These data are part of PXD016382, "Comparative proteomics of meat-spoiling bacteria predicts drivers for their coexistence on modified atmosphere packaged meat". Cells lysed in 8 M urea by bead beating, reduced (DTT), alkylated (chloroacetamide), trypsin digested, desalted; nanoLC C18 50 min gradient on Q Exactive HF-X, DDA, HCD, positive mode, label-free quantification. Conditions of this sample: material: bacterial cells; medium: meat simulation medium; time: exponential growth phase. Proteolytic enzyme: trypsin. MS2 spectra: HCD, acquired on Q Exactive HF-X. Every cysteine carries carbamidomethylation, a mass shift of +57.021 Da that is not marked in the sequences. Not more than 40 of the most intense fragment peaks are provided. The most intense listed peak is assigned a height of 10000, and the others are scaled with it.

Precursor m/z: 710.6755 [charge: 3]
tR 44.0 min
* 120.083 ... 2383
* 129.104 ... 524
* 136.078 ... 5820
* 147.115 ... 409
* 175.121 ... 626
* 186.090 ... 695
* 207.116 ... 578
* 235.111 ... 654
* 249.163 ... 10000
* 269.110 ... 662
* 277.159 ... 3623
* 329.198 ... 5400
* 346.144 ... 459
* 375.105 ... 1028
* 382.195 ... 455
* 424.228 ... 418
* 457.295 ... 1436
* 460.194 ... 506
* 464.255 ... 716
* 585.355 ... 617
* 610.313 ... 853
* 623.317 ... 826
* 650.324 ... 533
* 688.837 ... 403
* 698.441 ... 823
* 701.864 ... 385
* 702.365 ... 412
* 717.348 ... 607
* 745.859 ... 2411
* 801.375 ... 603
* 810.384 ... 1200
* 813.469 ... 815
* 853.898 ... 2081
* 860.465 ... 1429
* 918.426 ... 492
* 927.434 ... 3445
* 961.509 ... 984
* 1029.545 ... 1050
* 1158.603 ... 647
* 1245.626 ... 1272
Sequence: YIFSEGGMSETDDLQKPGR (99%)
Elemental formula: C91H140N24O33S; Share of listed intensity explained: 82%; Bonds covered: 14 of 18; Observed mass: 2129.005 Da
Assignments:
| m/z | ion |
|---|---|
| 175.121 | y1 |
| 329.198 | y3 |
| 457.295 | y4 |
| 585.355 | y5 |
| 698.441 | y6 |
| 813.469 | y7 |
| 1029.545 | y9 |
| 1245.626 | y11 |
| 623.317 | y11++ |
| 688.837 | y12++ |
| 717.348 | y13++ |
| 745.859 | y14++ |
| 810.384 | y15++ |
| 853.898 | y16++ |
| 927.434 | y17++ |
| 277.159 | b2 |
| 424.228 | b3 |
| 801.375 | y15-H2O++ |
| 918.426 | y17-H2O++ |
| 249.163 | a2 |
| 207.116 | int FS-CO |
| 235.111 | int FS |
| 120.083 | Imm-F |
| 136.078 | Imm-Y |